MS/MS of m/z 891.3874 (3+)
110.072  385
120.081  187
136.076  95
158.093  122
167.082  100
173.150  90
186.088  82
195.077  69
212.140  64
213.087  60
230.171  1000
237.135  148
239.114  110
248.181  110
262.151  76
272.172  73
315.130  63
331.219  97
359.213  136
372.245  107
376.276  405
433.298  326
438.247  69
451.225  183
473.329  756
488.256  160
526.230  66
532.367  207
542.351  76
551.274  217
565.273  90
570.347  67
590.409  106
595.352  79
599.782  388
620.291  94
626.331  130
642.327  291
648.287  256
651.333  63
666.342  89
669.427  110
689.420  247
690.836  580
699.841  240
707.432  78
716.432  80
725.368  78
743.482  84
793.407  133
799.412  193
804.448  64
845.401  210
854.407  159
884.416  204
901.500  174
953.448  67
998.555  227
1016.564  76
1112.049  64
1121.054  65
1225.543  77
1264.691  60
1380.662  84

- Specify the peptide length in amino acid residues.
  Residue count: 17.

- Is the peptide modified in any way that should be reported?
  Yes. To be listed: a TMT 6/10/11-plex tag on the N-terminus, carbamidomethylation on C3, phosphorylation on S8, phosphorylation on S10, phosphorylation on S15 and a TMT 6/10/11-plex tag on K17.

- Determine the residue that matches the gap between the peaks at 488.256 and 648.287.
  The match is cysteine (C) with carbamidomethylation: gap 160.031, residue mass 160.031.

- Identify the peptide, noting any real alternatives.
  (+229.16)-EEC(+57.02)PRPMS(+79.97)IS(+79.97)PPDFS(+79.97)PK(+229.16) [near certain, 99%]

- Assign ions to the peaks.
  120.081	immonium F
230.171	whole tag
331.219	a1
359.213	b1
376.276	y1
451.225	b5++
473.329	y2
488.256	b2
542.351	y3-H3PO4
565.273	b7++
599.782	b8-H3PO4++
620.291	a3
648.287	b3
689.420	y4-H3PO4
804.448	y5-H3PO4
884.416	b5-NH3
901.500	y6-H3PO4
998.555	y7-H3PO4

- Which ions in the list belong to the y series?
  y1 and y2.

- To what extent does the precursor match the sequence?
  +4.9 ppm, based on a calculated m/z of 891.3830.